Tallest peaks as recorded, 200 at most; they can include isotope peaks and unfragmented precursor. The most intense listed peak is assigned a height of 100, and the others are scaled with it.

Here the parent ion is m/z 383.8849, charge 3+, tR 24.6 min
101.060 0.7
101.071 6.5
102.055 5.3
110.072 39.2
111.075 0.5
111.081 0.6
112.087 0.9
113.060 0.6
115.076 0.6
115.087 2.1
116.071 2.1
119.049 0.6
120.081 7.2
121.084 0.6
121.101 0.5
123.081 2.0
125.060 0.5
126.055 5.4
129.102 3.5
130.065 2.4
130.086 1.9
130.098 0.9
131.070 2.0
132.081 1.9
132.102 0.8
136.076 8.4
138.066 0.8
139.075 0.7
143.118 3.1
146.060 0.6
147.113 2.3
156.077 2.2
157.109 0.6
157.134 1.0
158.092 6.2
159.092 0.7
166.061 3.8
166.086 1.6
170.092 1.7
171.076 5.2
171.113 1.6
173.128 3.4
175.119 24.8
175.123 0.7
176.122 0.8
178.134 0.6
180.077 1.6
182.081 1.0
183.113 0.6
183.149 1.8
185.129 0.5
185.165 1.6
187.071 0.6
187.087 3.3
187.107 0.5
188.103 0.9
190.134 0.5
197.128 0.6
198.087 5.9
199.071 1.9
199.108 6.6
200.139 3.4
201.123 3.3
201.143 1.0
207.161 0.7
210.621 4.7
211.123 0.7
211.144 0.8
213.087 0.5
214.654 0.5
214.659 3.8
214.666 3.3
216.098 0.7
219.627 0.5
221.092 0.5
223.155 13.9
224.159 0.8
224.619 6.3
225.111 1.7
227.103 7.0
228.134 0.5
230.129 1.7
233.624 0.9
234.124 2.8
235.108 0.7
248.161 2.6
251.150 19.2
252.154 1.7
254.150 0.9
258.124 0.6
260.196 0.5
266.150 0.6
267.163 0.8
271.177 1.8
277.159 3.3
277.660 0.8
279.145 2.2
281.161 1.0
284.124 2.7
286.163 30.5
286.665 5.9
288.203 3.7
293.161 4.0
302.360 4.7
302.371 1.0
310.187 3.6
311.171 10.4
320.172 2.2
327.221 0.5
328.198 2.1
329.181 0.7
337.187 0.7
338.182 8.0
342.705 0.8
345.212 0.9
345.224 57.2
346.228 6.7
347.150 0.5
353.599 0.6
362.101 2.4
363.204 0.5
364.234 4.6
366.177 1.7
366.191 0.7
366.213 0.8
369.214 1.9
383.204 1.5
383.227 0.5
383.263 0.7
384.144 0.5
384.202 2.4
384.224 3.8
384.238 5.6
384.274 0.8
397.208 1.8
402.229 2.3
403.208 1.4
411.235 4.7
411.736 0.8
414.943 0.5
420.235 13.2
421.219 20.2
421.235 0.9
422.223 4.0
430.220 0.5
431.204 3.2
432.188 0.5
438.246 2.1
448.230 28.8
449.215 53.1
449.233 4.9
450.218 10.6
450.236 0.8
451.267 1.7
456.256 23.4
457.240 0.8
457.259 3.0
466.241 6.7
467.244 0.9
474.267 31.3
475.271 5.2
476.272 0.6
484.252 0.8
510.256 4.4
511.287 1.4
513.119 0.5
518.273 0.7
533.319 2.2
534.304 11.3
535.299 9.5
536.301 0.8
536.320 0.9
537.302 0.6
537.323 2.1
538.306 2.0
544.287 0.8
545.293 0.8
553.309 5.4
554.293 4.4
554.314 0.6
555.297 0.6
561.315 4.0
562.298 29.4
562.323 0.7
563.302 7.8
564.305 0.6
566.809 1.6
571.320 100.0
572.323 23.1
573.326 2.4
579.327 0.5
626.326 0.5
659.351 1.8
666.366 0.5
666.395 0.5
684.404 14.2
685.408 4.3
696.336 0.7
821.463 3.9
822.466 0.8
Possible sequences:
1) QSIHLPEGLR (confidence 99%)
Modifications: none
Elemental formula: C50H84N16O15
Bonds covered: 8 of 9
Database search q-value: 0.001
Order taken from the database: Q1-S2
Ion assignments: a1 at 101.07 | imm. E at 102.06 | imm. H at 110.07 | imm. H M+1 at 111.08 | imm. R-NH3 at 112.09 | int(GL-CO) at 143.12 | y1-H2O at 157.11 | y1-NH3 at 158.09 | int(GL) at 171.11 | int(SI-CO) at 173.13 | y1 at 175.12 | y1 M+1 at 176.12 | int(SI-H2O) at 183.11 | int(LP-CO) at 183.15 | int(EG) at 187.07 | a2 at 188.10 | b2-H2O at 198.09 | b2-NH3 at 199.07 | int(PE-CO) at 199.11 | int(SI) at 201.12 | int(LP) at 211.14 | b2 at 216.10 | int(IH-CO) at 223.16 | int(IH-CO) M+1 at 224.16 | b4-H2O²⁺ at 224.62 | b4-NH3²⁺ at 225.11 | int(PE) at 227.10 | b4²⁺ at 233.62 | int(IH) at 251.15 | int(IH) M+1 at 252.15 | y2-NH3 at 271.18 | y5-H2O²⁺ at 277.16 | y5-H2O²⁺ M+1 at 277.66 | b5-H2O²⁺ at 281.16 | int(PEG) at 284.12 | y5²⁺ at 286.16 | y5²⁺ M+1 at 286.67 | y2 at 288.20 | b3-H2O at 311.17 | int(SIH-H2O) at 320.17 | y3-NH3 at 328.20 | b3 at 329.18 | int(SIH) at 338.18 | y6²⁺ at 342.71 | y3 at 345.22 | y3 M+1 at 346.23 | int(IHL) at 364.23 | int(LPEG) at 397.21 | y7-H2O²⁺ at 402.23 | y7²⁺ at 411.24 | y7²⁺ M+1 at 411.74 | a4 at 438.25 | b4-H2O at 448.23 | b4-NH3 at 449.22 | b4-H2O M+1 at 449.23 | b4-NH3 M+1 at 450.22 | b4-H2O M+2 at 450.24 | int(SIHL) at 451.27 | y4-H2O at 456.26 | y4-NH3 at 457.24 | y4-H2O M+1 at 457.26 | b4 at 466.24 | b4 M+1 at 467.24 | y4 at 474.27 | y4 M+1 at 475.27 | y4 M+2 at 476.27 | y5-H2O at 553.31 | y5-NH3 at 554.29 | y5-H2O M+1 at 554.31 | y5-NH3 M+1 at 555.30 | b5-H2O at 561.32 | b5-NH3 at 562.30 | b5-H2O M+1 at 562.32 | b5-NH3 M+1 at 563.30 | b5-NH3 M+2 at 564.31 | y5 at 571.32 | y5 M+1 at 572.32 | y5 M+2 at 573.33 | b5 at 579.33 | b6-NH3 at 659.35 | y6-H2O at 666.40 | y6 at 684.40 | y6 M+1 at 685.41 | y7 at 821.46 | y7 M+1 at 822.47

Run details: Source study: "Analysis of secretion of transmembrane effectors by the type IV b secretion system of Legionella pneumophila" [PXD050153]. Sample species: Legionella pneumophila. The protease here was trypsin. Recorded with HCD fragmentation (instrument: Q Exactive).